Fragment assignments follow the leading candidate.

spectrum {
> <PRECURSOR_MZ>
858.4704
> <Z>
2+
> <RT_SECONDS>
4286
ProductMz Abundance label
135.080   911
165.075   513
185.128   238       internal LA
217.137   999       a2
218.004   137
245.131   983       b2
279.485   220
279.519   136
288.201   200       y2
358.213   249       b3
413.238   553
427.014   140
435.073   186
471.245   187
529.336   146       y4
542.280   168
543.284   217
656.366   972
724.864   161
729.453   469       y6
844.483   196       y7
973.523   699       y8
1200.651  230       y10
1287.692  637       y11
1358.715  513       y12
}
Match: MLLASNLEDSIQILR, probability 99%
Precursor mass error: -1.5 ppm

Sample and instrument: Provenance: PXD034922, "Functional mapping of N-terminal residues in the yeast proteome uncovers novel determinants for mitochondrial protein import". The sample was prepared from Saccharomyces cerevisiae. The sample: strain: BY4741; material: cells; genotype: ARD1-protein A tagged; treatment: bait Ard1p (NatA); extract: IgG affinity purification of translating ribosomes (sel-TRAP). Digest: trypsin. Run on Q Exactive, fragmented with HCD.